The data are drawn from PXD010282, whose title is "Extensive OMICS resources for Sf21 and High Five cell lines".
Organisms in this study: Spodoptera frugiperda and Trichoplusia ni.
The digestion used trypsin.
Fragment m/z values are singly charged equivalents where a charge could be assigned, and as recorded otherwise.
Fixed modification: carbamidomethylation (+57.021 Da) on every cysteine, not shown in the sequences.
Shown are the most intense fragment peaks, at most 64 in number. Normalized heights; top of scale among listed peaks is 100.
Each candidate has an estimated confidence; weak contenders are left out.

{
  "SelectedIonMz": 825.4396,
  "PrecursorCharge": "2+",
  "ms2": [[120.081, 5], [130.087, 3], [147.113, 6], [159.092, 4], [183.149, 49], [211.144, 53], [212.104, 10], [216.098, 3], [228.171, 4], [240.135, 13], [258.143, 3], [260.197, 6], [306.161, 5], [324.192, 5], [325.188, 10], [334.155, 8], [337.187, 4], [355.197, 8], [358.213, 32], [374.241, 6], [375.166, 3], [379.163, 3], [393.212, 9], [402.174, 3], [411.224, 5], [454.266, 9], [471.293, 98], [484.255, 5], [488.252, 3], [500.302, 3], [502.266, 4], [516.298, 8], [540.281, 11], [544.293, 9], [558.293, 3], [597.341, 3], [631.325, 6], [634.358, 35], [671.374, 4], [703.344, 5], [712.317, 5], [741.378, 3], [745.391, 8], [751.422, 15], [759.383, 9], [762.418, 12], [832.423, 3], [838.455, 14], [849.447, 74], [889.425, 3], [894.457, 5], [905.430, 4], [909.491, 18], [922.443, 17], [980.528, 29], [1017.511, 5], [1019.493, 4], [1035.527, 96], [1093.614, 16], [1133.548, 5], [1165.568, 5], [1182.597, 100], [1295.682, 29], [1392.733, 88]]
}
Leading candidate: GSIPLFWSQYPNIK - very strong, 99%
Modifications: none
Molecular formula: C80H116N18O20
Matched intensity: 80%
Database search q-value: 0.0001
Protein: Phosphatidylinositol-3-phosphatase SAC1 (LOC113494355, A0A7E5VJJ6)
Location: 261-274
Taxon: Trichoplusia ni
Peak labels: 147.113: y1; 260.197: y2; 374.241: y3; 471.293: y4; 634.358: y5; 762.418: y6; 849.447: y7; 1035.527: y8; 1182.597: y9; 1295.682: y10; 1392.733: y11; 258.143: b3; 355.197: b4; 130.087: y1-NH3; 454.266: y4-NH3; 745.391: y6-NH3; 832.423: y7-NH3; 1017.511: y8-H2O; 1165.568: y9-NH3; 240.135: b3-H2O; 337.187: b4-H2O; 597.341: b6-H2O; 183.149: int IP-CO; 211.144: int IP; 212.104: int PN; 216.098: int SQ; 306.161: int FW-CO; 325.188: int PNI; 334.155: int FW; 358.213: int PLF; 375.166: int YPN; 379.163: int SQY; 488.252: int YPNI; 544.293: int PLFW; 631.325: int PLFWS; 759.383: int PLFWSQ; 120.081: immonium F; 159.092: immonium W